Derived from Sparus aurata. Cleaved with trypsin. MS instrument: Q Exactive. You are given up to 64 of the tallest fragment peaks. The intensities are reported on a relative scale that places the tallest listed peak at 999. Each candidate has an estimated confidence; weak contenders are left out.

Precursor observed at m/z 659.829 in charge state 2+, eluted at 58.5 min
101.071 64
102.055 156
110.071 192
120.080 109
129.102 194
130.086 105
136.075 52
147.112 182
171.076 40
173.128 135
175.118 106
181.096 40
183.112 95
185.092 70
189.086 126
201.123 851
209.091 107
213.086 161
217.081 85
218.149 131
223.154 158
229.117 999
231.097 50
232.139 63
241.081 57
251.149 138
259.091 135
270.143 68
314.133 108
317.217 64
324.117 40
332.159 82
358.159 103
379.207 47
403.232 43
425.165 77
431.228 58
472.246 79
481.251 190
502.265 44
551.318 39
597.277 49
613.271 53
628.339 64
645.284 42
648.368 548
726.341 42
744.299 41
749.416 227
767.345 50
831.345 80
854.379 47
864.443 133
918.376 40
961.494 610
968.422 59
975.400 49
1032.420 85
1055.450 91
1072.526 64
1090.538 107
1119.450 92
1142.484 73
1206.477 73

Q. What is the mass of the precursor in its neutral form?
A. It is 1317.643 Da, since (m/z − 1.00728) × 2 gives that value.

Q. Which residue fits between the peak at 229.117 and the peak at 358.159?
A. The gap amounts to 129.042; the matching residue is glutamate (E) at residue mass 129.043.

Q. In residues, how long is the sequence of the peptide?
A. Peptide length = 12 residues.

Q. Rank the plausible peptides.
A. VEEPDTPSFVAK [0.99]

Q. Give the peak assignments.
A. imm. E = 102.055 | imm. F = 120.080 | y1-H2O = 129.102 | y1-NH3 = 130.086 | y1 = 147.112 | int PS = 185.092 | int DT-CO = 189.086 | a2 = 201.123 | int PD = 213.086 | int DT = 217.081 | y2 = 218.149 | b2 = 229.117 | int EE-CO = 231.097 | int EE-H2O = 241.081 | int EE = 259.091 | int PDT = 314.133 | y3 = 317.217 | int PSF = 332.159 | b3 = 358.159 | int PSFV = 431.228 | y9-H2O^2+ = 472.246 | y9^2+ = 481.251 | int PSFVA = 502.265 | y5 = 551.318 | int PDTPSF = 645.284 | y6 = 648.368 | y7 = 749.416 | y8 = 864.443 | y9 = 961.494 | y10-H2O = 1072.526 | y10 = 1090.538

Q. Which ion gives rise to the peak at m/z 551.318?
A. m/z 551.318 = y5; the last 5 residues (SFVAK), charge 1+.

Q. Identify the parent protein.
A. Zinc finger protein 185 with LIM domain (znf185, A0A671VRK1), residues 175 to 186.